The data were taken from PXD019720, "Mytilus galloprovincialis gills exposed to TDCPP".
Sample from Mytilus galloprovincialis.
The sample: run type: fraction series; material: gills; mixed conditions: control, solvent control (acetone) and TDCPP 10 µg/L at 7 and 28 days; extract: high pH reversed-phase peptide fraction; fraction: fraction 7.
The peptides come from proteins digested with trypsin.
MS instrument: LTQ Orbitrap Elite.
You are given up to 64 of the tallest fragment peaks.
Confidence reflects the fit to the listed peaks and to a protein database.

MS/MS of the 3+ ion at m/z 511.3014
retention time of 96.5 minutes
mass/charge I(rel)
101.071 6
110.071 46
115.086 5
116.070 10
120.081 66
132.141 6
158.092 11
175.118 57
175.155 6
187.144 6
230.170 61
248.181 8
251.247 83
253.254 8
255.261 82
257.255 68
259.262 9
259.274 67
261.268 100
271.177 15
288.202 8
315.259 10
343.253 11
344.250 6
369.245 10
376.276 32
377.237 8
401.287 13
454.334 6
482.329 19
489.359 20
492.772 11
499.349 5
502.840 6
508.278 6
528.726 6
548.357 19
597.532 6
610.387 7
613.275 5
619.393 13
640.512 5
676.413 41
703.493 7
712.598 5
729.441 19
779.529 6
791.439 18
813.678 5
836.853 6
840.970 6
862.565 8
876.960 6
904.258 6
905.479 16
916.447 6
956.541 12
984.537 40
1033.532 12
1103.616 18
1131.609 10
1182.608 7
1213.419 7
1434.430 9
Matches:
#1 [TMT6plex]-RIQNDGAFLLR: near certain
Formula: C65[13C]4H115N20[15N]O18; Monoisotopic mass: 1530.8834 Da; Share of listed intensity explained: 39%; Bonds covered: 9 of 10; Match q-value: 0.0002; Precursor neutral mass: 1530.882 Da; Stretches of unproven order: R1-I2
Explained peaks: Imm-F = 120.081, intact tag = 230.170, y1 = 175.118, y6 = 676.413, b7 = 984.537, b2-NH3 = 482.329, y4 = 548.357, a8 = 1103.616, y7 = 791.439, y8 = 905.479, y2-NH3 = 271.177, y3 = 401.287, y5 = 619.393, y9 = 1033.532, a7 = 956.541, b7(2+) = 492.772, y1-NH3 = 158.092, b8 = 1131.609, y2 = 288.202, b3-NH3 = 610.387, Imm-Q = 101.071, b2 = 499.349